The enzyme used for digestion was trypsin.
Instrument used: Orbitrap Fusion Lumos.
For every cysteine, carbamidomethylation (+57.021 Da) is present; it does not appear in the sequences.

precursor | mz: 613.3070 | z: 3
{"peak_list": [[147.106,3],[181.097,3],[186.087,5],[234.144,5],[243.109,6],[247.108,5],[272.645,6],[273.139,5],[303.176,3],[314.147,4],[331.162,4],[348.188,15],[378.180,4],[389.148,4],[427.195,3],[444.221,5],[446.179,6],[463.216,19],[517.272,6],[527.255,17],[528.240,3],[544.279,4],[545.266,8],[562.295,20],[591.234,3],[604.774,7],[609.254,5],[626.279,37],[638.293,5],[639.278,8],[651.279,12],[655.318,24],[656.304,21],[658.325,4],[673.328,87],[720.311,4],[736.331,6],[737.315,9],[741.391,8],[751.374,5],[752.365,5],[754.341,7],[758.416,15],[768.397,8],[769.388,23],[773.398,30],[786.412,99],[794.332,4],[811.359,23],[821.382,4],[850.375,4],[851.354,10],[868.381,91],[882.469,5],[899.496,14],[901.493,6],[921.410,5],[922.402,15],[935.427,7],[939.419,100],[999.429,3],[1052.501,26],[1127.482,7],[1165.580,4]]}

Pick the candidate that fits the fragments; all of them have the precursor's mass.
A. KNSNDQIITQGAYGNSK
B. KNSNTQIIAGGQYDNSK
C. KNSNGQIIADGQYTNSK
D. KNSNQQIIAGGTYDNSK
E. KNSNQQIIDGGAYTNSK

B, KNSNTQIIAGGQYDNSK. b and y ions that find a matching peak: 4 for A, 16 for B, 3 for C, 5 for D and 3 for E.

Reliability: very strong, 99%
Ions assigned: 939.419 (y9+) | 786.412 (b7+) | 868.381 (y8+) | 673.328 (b6+) | 626.279 (y5+) | 1052.501 (y10+) | 655.318 (b6-H2O+) | 811.359 (y7+) | 769.388 (b7-NH3+) | 656.304 (b6-NH3+) | 463.216 (y4+) | 527.255 (b5-H2O+) | 348.188 (y3+) | 758.416 (a7+) | 899.496 (b8+) | 851.354 (y8-NH3+) | 737.315 (y6-NH3+) | 545.266 (b5+) | 768.397 (b7-H2O+) | 754.341 (y6+) | 243.109 (internal GGQ) | 736.331 (y6-H2O+) | 517.272 (a5+) | 882.469 (b8-NH3+) | 234.144 (y2+) | 186.087 (internal GQ) | 273.139 (b5++) | 444.221 (b4+) | 921.410 (y9-H2O+) | 609.254 (y5-NH3+) | 331.162 (y3-NH3+) | 314.147 (internal AGGQ) | 1165.580 (y11+) | 850.375 (y8-H2O+) | 794.332 (y7-NH3+) | 427.195 (b4-NH3+) | 528.240 (b5-NH3+)